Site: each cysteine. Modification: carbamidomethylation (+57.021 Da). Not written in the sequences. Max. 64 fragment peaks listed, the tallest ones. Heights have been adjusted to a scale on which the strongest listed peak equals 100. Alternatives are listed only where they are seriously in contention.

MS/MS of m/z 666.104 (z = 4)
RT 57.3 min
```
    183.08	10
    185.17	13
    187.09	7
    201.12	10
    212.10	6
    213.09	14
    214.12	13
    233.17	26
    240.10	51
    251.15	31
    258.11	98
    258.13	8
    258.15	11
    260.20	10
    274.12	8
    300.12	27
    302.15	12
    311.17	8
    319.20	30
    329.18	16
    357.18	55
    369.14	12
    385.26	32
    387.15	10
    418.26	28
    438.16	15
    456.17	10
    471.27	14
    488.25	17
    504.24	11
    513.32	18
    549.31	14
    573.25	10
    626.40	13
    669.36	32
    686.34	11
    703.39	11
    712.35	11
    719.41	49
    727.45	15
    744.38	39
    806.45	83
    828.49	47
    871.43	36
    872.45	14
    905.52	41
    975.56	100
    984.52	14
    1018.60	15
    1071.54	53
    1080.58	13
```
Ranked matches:
1) TGPMKEINLSPDSSSVIVSGLMVATK - good, 90%
Mods: none; Formula: C114H197N29O39S2; Protein's organism: Mus musculus; Observed mass: 2660.387 Da; Order not shown by the fragments: T1-K5, E6-N8, P11-V16, G20-L21, A24-K26
Fragment annotation: y3 = 319.20, y4 = 418.26, y5 = 549.31, y7 = 719.41, y8 = 806.45, y9 = 905.52, y10 = 1018.60, b5²⁺ = 258.13, b8 = 871.43, b9 = 984.52, b10 = 1071.54, y4-NH3²⁺ = 201.12, SGL internal = 258.15, SPD internal = 300.12, GLM internal = 302.15, EIN internal = 357.18, SPDS internal = 387.15

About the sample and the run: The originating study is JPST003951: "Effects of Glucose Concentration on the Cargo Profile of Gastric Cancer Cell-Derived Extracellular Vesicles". The specimen is from Mus musculus. Proteins were digested with trypsin. Mass spectrometer used: Q Exactive.